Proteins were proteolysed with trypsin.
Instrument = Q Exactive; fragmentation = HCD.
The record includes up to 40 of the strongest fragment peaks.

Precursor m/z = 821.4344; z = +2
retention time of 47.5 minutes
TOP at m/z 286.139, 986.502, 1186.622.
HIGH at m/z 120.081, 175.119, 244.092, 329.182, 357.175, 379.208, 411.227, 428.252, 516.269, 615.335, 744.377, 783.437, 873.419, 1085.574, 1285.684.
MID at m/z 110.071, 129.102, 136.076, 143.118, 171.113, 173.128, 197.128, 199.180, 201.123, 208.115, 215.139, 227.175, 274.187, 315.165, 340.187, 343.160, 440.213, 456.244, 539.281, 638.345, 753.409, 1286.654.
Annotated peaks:
1186.62 y10
986.50 y8
286.14 b3
873.42 y7
1085.57 y9
357.18 b4
329.18 a4
744.38 y6
244.09 int GDA
175.12 y1
1285.68 y11
516.27 y4
428.25 a5
379.21 y3
120.08 immonium F
615.34 y5
343.16 int GDAV
201.12 int VT
539.28 b6-H2O
171.11 b2
638.35 b7-H2O
456.24 b5
110.07 immonium H
143.12 a2
173.13 int VT-CO
Assignment: LGDAVTVIEEVHGFR 0.99
Molecular formula: C73H116N20O23 | Calculated mass: 1640.8522 Da | Error: +1.2 ppm | Share of listed intensity explained: 77% | Measured neutral mass: 1640.854 Da